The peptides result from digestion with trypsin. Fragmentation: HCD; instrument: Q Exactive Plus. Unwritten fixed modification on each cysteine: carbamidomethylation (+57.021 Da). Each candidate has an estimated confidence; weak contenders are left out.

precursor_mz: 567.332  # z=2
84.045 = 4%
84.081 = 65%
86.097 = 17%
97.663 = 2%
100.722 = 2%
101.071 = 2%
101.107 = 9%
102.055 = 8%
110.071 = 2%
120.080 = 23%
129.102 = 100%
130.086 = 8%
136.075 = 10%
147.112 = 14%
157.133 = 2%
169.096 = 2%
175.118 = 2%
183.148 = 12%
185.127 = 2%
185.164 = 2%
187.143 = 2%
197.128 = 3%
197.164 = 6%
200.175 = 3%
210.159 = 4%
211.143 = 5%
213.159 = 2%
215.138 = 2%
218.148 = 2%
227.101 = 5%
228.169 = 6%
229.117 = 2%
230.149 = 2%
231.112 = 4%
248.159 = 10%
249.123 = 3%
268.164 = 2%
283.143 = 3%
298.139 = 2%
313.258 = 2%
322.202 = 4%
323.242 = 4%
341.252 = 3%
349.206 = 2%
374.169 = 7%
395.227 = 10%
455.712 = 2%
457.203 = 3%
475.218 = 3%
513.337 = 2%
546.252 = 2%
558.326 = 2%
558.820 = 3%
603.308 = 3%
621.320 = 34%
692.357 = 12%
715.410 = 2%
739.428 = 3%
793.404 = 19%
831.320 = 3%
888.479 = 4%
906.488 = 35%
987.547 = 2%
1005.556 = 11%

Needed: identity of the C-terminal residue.
K = lysine.

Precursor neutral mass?
The expression (m/z − 1.00728) × 2 evaluates to 1132.649 Da.

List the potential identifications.
1. KVLTAPEFTK, 0.99

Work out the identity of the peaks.
84.05 -> imm E-H2O, 84.08 -> imm K-NH3, 86.10 -> imm L/I, 101.11 -> a1, 102.06 -> imm E, 120.08 -> imm F, 129.10 -> y1-H2O, 130.09 -> y1-NH3, 147.11 -> y1, 169.10 -> int(AP), 185.16 -> int(VL-CO), 187.14 -> int(LT-CO), 197.13 -> int(LT-H2O), 200.18 -> a2, 210.16 -> b2-H2O, 211.14 -> b2-NH3, 213.16 -> int(VL), 215.14 -> int(LT), 227.10 -> int(PE), 228.17 -> b2, 230.15 -> y2-H2O, 231.11 -> int(FT-H2O), 248.16 -> y2, 249.12 -> int(FT), 298.14 -> int(APE), 313.26 -> a3, 323.24 -> b3-H2O, 341.25 -> b3, 374.17 -> int(PEF), 395.23 -> y3, 475.22 -> int(PEFT), 513.34 -> b5, 558.33 -> parent-H2O 2+, 558.82 -> parent-NH3 2+, 603.31 -> y5-H2O, 621.32 -> y5, 692.36 -> y6, 739.43 -> b7, 793.40 -> y7, 888.48 -> y8-H2O, 906.49 -> y8, 987.55 -> b9, 1005.56 -> y9

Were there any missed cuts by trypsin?
Yes; the enzyme missed 1, after K1.

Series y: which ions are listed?
y1, y2, y3, y5, y6, y7, y8 and y9.